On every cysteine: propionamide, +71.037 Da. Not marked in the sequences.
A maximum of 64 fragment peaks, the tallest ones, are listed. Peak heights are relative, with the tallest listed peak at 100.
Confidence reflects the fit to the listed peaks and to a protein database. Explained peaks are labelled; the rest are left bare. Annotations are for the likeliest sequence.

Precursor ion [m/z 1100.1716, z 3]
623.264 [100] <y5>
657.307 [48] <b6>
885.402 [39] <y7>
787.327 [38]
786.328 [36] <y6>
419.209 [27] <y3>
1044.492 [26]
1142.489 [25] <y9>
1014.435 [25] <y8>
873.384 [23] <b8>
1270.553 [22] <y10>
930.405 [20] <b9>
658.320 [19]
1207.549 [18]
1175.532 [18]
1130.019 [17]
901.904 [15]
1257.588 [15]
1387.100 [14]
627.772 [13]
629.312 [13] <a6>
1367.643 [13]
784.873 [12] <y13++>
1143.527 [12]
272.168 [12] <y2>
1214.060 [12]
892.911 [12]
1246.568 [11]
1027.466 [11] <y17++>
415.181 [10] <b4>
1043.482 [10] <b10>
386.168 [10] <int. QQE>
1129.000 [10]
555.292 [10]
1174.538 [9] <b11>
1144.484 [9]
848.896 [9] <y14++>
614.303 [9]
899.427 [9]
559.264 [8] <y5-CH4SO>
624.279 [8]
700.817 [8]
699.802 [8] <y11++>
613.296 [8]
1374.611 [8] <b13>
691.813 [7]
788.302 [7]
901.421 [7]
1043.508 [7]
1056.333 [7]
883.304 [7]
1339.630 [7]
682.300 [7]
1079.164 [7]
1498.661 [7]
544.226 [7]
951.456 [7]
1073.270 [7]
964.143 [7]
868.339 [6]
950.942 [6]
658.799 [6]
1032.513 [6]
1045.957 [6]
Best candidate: VAEDLESEGLMAEEVQAVQQQEVYGM(ox)M(ox)PR (prob. 99%)
Mods: oxidation on M26 and oxidation on M27; Elemental formula: C137H220N36O52S3; Precursor error: +2.7 ppm; Matched intensity: 52%; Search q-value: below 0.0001; Organism: Homo sapiens; Neutral mass: 3297.493 Da; Order not fixed by the main ion series: V1-D4, L5-E6, S7-E8, E14-V15, A17-V18, G25-M26, P28-R29

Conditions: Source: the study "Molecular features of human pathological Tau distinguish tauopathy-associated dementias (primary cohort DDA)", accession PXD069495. Sample source (organism): Homo sapiens. Experimental condition: material: cerebral cortex; clinical group: Alzheimer disease; extract: sarkosyl-insoluble fraction. Cleavage enzyme: trypsin. Instrument | timsTOF Pro.